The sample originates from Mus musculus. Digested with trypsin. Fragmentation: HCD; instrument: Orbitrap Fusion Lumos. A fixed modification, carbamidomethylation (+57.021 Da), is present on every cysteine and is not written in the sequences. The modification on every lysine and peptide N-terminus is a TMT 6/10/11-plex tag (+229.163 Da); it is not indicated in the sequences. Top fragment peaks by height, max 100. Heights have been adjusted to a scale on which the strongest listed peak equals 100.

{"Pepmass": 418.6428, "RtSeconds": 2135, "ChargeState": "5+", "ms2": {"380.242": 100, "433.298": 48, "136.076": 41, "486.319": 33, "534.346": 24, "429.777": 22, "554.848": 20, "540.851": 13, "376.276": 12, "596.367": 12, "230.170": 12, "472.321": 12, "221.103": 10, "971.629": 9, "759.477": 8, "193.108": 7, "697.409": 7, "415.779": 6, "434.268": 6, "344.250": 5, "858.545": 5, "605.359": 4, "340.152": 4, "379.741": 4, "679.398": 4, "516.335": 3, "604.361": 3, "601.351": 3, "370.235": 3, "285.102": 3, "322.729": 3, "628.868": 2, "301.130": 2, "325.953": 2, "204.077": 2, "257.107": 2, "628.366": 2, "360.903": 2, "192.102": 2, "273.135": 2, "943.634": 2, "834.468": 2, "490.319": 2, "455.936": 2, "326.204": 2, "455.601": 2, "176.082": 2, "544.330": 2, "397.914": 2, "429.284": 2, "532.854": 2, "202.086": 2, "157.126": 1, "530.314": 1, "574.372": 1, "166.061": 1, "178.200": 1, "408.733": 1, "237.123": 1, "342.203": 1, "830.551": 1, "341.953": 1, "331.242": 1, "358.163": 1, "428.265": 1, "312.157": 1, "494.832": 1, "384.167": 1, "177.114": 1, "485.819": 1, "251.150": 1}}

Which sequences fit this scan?
KGDVLHM(ox)HYTGK
Posterior probability: 99%
Alternative assignments: none

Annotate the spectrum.
m/z 380.242: b3(2+)
m/z 433.298: y2
m/z 136.076: imm Y
m/z 486.319: b5(2+)
m/z 534.346: y3
m/z 429.777: b4(2+)
m/z 554.848: b6(2+)
m/z 376.276: y1
m/z 230.170: intact tag
m/z 971.629: b5
m/z 759.477: b3
m/z 697.409: y4
m/z 858.545: b4
m/z 679.398: y4-H2O
m/z 516.335: y3-H2O
m/z 370.235: b6(3+)
m/z 285.102: HM(ox) internal
m/z 322.729: b2(2+)
m/z 628.868: b7(2+) isotope
m/z 301.130: HY internal
m/z 257.107: HM(ox)-CO internal
m/z 628.366: b7(2+)
m/z 273.135: HY-CO internal
m/z 943.634: a5
m/z 834.468: y5
m/z 408.733: y5-H2O(2+)
m/z 830.551: a4
m/z 251.150: LH internal